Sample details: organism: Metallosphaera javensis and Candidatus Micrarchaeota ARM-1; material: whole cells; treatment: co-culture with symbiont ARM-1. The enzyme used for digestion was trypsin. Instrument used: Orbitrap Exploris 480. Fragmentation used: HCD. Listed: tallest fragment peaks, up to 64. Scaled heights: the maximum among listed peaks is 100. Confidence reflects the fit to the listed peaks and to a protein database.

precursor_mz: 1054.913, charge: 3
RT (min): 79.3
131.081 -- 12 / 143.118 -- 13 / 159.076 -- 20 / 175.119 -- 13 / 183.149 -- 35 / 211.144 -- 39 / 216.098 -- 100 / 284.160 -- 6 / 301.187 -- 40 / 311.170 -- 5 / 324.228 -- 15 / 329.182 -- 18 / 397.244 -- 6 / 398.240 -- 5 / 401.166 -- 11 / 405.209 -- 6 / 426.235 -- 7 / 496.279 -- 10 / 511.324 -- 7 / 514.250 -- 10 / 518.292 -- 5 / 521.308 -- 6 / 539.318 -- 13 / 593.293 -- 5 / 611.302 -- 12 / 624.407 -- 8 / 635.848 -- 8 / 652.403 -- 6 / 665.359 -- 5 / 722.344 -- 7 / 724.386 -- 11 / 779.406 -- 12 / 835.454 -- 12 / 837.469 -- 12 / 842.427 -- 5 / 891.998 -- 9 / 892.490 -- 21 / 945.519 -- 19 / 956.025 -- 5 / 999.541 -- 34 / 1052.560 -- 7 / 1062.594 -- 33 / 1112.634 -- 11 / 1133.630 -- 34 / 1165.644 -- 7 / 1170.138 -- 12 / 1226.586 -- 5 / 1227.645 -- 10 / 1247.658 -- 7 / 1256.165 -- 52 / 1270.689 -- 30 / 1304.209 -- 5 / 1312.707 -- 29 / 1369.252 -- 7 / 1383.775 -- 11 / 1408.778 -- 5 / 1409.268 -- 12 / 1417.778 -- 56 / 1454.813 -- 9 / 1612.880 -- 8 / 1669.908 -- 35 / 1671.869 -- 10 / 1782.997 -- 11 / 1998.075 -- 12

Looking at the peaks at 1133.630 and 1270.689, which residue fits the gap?
Spacing 137.059 -> histidine (H), residue mass 137.059.

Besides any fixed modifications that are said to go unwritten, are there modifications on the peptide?
None.

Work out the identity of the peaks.
a2 at 131.081, b2 at 159.076, y1 at 175.119, int. LP-CO at 183.149, int. LP at 211.144, b3 at 216.098, a4 at 301.187, b4-H2O at 311.170, int. LPL at 324.228, b4 at 329.182, a5 at 398.240, int. LGDD at 401.166, y3 at 405.209, b5 at 426.235, int. PLLGD at 496.279, a6 at 511.324, y4 at 518.292, b6-H2O at 521.308, b6 at 539.318, int. PLLGDD at 611.302, a7 at 624.407, y11^2 at 635.848, b7 at 652.403, y5 at 665.359, y6 at 779.406, y16^2 at 835.454, y17^2 at 891.998, y7 at 892.490, y18^2 at 956.025, y19^2 at 999.541, b11 at 1052.560, y9 at 1062.594, y21^2 at 1112.634, y10 at 1133.630, b12 at 1165.644, y22^2 at 1170.138, y23^2 at 1227.645, y24-NH3^2 at 1247.658, y24^2 at 1256.165, y11 at 1270.689, y25^2 at 1312.707, y26^2 at 1369.252, y12 at 1383.775, y27-H2O^2 at 1408.778, y27-NH3^2 at 1409.268, y27^2 at 1417.778, y13 at 1454.813, y15 at 1612.880, y16 at 1669.908, y17 at 1782.997, y19 at 1998.075

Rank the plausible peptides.
SAGLPLLGDDLISQIGGTALHAGIINFLTER
Reliability: 0.99